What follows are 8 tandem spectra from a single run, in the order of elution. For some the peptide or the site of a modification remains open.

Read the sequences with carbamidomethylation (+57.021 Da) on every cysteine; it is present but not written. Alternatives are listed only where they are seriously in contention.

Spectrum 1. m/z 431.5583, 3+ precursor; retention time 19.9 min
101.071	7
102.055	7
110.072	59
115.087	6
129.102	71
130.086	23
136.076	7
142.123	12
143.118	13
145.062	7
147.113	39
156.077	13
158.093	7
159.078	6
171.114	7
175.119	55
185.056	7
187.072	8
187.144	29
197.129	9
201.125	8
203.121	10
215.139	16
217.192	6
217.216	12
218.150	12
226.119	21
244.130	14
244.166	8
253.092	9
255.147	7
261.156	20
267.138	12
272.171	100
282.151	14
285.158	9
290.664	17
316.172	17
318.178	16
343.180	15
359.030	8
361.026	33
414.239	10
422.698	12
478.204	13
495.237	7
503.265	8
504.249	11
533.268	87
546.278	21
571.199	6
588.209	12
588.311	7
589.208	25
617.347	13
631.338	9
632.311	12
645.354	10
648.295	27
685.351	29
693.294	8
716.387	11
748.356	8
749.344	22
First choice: KDHNIPQESPK
Reliability: 99%
Labelled peaks:
  129.102 y1-18
  110.072 imm H
  147.113 y1
  685.351 y6
  130.086 y1-17
  226.119 b2-18
  343.180 y6(2+)
  244.130 b2
  478.204 b4-17
  244.166 y2
  102.055 imm E
  101.071 imm Q
  495.237 b4

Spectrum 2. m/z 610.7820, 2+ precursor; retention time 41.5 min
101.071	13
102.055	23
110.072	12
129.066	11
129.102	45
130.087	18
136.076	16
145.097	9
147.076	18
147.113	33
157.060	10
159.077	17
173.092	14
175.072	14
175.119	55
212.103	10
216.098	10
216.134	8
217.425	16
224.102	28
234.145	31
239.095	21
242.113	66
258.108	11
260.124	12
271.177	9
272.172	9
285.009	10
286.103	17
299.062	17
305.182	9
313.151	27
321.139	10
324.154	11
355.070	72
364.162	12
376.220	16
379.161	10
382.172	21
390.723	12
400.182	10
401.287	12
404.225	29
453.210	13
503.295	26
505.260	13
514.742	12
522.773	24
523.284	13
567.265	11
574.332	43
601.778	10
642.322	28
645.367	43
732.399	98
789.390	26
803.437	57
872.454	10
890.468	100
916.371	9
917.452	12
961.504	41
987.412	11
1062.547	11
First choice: SSEQFHEAASK
Reliability: 99%
Labelled peaks:
  129.102 y1-18
  147.113 y1
  234.145 y2
  642.322 y6
  313.151 y6-17(2+)
  789.390 y7
  102.055 imm E
  147.076 a2
  130.087 y1-17
  286.103 b3-18
  376.220 y4
  175.072 b2
  101.071 imm Q
  505.260 y5
  110.072 imm H
  917.452 y8
  514.742 y9-18(2+)
  987.412 b9
  567.265 y10(2+)
  157.060 b2-18
  601.778 parent-18(2+)
  305.182 y3
  216.134 y2-18

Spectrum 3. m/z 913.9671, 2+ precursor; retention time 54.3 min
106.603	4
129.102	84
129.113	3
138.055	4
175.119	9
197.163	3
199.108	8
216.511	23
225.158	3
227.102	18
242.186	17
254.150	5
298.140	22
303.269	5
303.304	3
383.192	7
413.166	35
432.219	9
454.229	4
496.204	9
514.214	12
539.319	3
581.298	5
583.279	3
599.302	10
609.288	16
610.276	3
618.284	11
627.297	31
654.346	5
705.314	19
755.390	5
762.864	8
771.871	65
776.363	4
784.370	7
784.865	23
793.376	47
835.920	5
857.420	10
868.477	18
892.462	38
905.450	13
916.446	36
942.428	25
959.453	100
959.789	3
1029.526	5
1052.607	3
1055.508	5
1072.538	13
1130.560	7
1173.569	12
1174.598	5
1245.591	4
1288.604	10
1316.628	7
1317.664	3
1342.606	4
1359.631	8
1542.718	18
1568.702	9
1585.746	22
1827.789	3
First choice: LKPEADTLPR[+0.9840]SGEQER
Reliability: 90%
Labelled peaks:
  959.453 y8
  793.376 y14(2+)
  413.166 internal PEAD
  627.297 internal PEADTL
  942.428 y8-17
  784.865 y14-17(2+)
  298.140 internal PEA
  1585.746 y14
  705.314 y6
  868.477 b8
  227.102 internal PE
  242.186 b2
  905.450 parent-17(2+)
  1072.538 y9
  514.214 internal PEADT
  618.284 y5
  857.420 y15(2+)
  1288.604 y11
  175.119 y1
  1568.702 y14-17
  432.219 y3
  199.108 internal PE-28
  784.370 y14-18(2+)
  654.346 b6
  755.390 b7
  1055.508 y9-17
  129.113 imm R
  225.158 b2-17
  539.319 b5

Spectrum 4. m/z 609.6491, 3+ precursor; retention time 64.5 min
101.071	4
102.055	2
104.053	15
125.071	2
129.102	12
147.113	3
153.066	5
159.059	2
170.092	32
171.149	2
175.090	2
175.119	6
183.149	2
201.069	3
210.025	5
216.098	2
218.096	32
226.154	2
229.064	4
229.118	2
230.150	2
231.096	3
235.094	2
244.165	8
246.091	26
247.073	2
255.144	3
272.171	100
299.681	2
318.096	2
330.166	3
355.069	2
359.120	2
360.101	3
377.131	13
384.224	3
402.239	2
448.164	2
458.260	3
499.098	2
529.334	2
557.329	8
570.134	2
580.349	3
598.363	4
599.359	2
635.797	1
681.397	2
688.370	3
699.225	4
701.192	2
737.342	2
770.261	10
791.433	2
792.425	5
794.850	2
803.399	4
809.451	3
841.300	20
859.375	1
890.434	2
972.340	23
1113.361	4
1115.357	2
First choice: KTEVVMN[-17.0265]SQQTPVGTPK
Reliability: 20%
Also possible: KTEVVMNSQQ[-17.0265]TPVGTPK (10%); KTEVVMNSQ[-17.0265]QTPVGTPK (5%); another sequence or form (65%)
Labelled peaks (best match):
  104.053 imm M
  129.102 y1-18
  557.329 b5
  244.165 y2
  101.071 imm Q
  384.224 y4-18
  809.451 y8-18
  580.349 y6-18
  458.260 b4
  688.370 b6
  147.113 y1
  681.397 y7-18
  402.239 y4
  102.055 imm E
  226.154 y2-18
  299.681 y6(2+)
  529.334 a5
  230.150 b2

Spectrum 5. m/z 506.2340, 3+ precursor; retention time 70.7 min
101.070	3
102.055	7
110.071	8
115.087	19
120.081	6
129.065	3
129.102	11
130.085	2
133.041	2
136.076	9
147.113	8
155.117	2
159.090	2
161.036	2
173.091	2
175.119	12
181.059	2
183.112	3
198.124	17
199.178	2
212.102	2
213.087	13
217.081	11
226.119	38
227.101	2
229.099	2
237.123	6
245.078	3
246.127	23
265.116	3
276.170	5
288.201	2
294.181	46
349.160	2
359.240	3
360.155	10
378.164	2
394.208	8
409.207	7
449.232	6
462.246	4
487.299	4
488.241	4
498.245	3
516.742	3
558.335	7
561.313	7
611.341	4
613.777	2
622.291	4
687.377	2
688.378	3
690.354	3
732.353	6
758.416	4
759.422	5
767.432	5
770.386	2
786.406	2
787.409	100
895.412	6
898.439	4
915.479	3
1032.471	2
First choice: CIPNHYAEDLER
Reliability: 70%
Also possible: another sequence or form (30%)
Labelled peaks:
  246.127 a2
  175.119 y1
  136.076 imm Y
  110.071 imm H
  102.055 imm E
  732.353 y6
  895.412 y7
  622.291 y10(2+)
  516.742 y8(2+)
  613.777 y10-17(2+)
  133.041 a1
  1032.471 y8

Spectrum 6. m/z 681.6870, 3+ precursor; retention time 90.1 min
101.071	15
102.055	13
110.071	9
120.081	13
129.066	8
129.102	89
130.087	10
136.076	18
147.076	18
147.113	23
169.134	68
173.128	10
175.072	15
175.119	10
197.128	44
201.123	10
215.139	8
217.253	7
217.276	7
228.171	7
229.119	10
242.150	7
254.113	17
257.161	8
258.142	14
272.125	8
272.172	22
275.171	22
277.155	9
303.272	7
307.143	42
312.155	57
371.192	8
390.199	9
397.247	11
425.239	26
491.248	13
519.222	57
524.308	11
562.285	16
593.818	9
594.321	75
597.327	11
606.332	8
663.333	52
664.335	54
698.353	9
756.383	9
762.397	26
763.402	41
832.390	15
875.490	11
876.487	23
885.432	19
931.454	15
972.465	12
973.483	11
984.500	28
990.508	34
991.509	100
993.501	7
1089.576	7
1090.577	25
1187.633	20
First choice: KGEQELAEVKVEAIPN[+0.9840]CK
Reliability: 90%
Labelled peaks:
  129.102 y1-18
  519.222 y4
  307.143 y2
  984.500 b9
  147.113 y1
  885.432 b8
  101.071 imm Q
  931.454 y8
  832.390 y7
  102.055 imm E
  597.327 b11-18(2+)
  130.087 y1-17
  756.383 b7
  606.332 b11(2+)

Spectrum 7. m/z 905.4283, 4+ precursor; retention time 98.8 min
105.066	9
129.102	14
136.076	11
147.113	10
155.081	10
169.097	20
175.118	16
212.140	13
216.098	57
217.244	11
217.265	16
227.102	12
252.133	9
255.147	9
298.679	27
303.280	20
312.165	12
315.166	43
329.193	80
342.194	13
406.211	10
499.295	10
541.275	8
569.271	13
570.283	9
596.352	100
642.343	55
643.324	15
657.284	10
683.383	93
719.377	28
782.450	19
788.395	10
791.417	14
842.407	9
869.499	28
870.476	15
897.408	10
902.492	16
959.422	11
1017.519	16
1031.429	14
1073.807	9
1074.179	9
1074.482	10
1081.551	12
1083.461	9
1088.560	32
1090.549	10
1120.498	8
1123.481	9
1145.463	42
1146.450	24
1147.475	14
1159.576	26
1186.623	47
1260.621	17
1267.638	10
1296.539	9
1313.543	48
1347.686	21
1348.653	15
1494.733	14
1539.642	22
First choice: DKDSPETEENPAPEPRSATEPGPPGYSVSPAVPGR at M+1
Reliability: 75%
Also possible: DKDSPETEEN[+0.9840]PAPEPRSATEPGPPGYSVSPAVPGR (15%)
Labelled peaks (best match):
  596.352 y6
  683.383 y7
  329.193 y3
  642.343 y13(2+)
  1313.543 b12
  1186.623 y12
  1145.463 b10
  719.377 y15(2+)
  298.679 y6(2+)
  1539.642 b14
  169.097 internal PA
  782.450 y8
  175.118 y1
  1031.429 b9
  342.194 y7(2+)
  569.271 internal PGPPGY
  227.102 b2-17
  312.165 y3-17
  136.076 imm Y
  499.295 y5
  406.211 internal PGPPG
  155.081 internal PG
  657.284 b12(2+)
  252.133 internal PGP
  1296.539 b12-17

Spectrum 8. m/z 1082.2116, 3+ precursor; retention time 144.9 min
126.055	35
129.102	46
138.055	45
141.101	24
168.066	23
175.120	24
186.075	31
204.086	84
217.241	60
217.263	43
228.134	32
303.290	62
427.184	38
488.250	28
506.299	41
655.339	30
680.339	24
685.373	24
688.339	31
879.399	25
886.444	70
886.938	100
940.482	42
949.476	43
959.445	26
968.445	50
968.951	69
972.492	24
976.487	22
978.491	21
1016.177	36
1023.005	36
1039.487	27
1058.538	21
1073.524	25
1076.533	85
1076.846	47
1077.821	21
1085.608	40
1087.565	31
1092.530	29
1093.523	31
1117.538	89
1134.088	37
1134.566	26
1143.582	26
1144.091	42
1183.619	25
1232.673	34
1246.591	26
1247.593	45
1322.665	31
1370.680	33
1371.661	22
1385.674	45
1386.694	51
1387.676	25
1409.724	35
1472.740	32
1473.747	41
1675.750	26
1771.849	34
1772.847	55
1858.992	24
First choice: APEEPNIQVNPLGIPVN[+0.9840]SKEPEEVATCVGR
Reliability: 50%
Also possible: APEEPNIQVN[+0.9840]PLGIPVNSKEPEEVATCVGR (35%); another sequence or form (15%)
Labelled peaks (best match):
  886.938 y16(2+)
  1117.538 y10
  1076.533 parent-17(3+)
  1772.847 y16
  427.184 b4
  1134.088 y21(2+)
  1409.724 y26(2+)
  1092.530 b10
  1246.591 y11
  1183.619 y22(2+)
  175.120 y1
  141.101 a2
  1058.538 y29(3+)
  978.491 b9

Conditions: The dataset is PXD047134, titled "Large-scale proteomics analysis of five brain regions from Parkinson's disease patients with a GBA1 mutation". Source organism: Homo sapiens. Conditions of this sample: material: brain tissue; clinical group: idiopathic Parkinson's disease. Digestion of the proteins employed trypsin. Spectra were acquired by HCD fragmentation; the instrument was Q Exactive HF.